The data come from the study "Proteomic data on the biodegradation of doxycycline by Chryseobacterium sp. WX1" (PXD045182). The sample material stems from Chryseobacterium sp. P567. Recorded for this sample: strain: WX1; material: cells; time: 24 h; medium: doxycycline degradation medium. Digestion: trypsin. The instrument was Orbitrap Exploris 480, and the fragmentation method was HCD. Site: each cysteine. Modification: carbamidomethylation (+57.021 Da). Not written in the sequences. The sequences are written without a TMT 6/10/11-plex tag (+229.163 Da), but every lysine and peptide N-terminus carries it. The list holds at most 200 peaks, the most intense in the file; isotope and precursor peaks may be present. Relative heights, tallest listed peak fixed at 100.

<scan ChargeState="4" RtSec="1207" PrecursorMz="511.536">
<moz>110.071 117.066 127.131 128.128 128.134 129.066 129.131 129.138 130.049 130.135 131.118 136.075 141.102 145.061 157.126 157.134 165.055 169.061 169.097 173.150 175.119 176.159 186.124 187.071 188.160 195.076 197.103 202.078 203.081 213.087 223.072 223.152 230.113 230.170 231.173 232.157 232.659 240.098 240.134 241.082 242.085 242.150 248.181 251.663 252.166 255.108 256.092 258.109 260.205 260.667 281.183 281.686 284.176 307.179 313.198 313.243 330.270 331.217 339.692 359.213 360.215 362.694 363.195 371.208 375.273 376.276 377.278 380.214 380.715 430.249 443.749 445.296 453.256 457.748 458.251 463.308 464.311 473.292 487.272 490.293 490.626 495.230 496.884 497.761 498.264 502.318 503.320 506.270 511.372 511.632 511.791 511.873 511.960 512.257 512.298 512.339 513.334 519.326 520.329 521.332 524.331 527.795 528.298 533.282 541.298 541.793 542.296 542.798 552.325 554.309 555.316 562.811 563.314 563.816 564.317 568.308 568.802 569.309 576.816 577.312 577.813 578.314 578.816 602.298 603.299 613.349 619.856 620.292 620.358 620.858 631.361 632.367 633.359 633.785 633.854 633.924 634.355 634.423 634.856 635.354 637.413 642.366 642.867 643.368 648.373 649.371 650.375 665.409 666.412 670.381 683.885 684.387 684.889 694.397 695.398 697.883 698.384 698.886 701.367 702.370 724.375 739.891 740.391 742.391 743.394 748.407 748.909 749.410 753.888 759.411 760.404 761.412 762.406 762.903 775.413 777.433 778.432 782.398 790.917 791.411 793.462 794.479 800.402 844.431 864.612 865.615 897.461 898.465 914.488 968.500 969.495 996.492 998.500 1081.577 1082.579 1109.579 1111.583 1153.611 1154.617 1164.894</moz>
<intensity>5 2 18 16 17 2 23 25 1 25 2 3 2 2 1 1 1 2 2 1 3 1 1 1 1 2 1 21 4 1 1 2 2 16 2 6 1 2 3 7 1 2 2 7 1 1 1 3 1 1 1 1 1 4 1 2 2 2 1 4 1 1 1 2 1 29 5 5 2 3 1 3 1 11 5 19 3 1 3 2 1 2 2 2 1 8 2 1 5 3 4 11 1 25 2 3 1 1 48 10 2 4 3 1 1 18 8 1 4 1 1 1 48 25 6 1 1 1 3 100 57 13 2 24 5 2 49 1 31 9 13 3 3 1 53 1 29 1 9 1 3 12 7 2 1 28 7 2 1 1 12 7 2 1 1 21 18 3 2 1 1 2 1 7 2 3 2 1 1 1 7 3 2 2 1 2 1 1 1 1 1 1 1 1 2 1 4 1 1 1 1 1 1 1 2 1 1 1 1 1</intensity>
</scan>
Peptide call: EAGDVGRPAALQEGSK [99%]
Mods: only the fixed ones | Calculated mass: 2042.1162 Da | Explained intensity: 65% | Bond coverage: 14 of 15 | Observed mass: 2042.115 Da | Order not fixed by the main ion series: G6-R7
Interpreted peaks: b10^2+ (577.31), b10^2+ M+1 (577.81), b11^2+ (633.85), y3 (520.33), y1 (376.28), b11^2+ M+1 (634.36), y4 (649.37), reporter (129.14), reporter (130.14), b4 (602.30), reporter (129.13), b12^2+ (697.88), y2 (463.31), b12^2+ M+1 (698.38), b9^2+ (541.79), reporter (127.13), reporter (128.13), reporter (128.13), whole tag (230.17), y4-H2O (631.36), b10^2+ M+2 (578.31), b7^2+ (457.75), y3 M+1 (521.33), b11^2+ M+2 (634.86), y3-H2O (502.32), b9^2+ M+1 (542.30), y3-H2O^2+ (251.66), y5-NH3 (760.40), y4 M+1 (650.38), y2^2+ (232.16), y5-H2O^2+ (380.21), b4 M+1 (603.30), y1 M+1 (377.28), b7^2+ M+1 (458.25), b7-NH3 (897.46), b1 (359.21), QE internal (258.11), y2 M+1 (464.31), y4-H2O M+1 (632.37), y5-NH3 M+1 (761.41), PAA internal (240.13), b12^2+ M+2 (698.89), y2-H2O (445.30), b3 (487.27), b2 (430.25), y2-H2O^2+ (223.15), b5 (701.37), QE-H2O internal (240.10), PA internal (169.10), y5-H2O^2+ M+1 (380.72), LQ internal (242.15), y5 (777.43), b9 (1082.58), y3-H2O M+1 (503.32), whole tag M+1 (231.17), GS internal (145.06), EG-H2O internal (169.06), GS-CO internal (117.07), AG internal (129.07), b8-NH3^2+ (497.76), b10^2+ M+3 (578.82), QE-CO internal (230.11), PA-CO internal (141.10), a1 (331.22), b9^2+ M+2 (542.80), b7-NH3 M+1 (898.47), b10 (1153.61), b13-NH3^2+ (753.89), b14-NH3^2+ (782.40), y3^2+ (260.67), b11^2+ M+3 (635.35), VGR internal (313.20), b14^2+ (790.92), b8-NH3^2+ M+1 (498.26), b7 (914.49), y5 M+1 (778.43), b10 M+1 (1154.62), EG internal (187.07), b10-H2O^2+ (568.31), b9-NH3^2+ (533.28), y2^2+ M+1 (232.66), b1 M+1 (360.22), b5 M+1 (702.37), b8^2+ (506.27), b10-NH3^2+ (568.80), y3-H2O^2+ M+1 (252.17)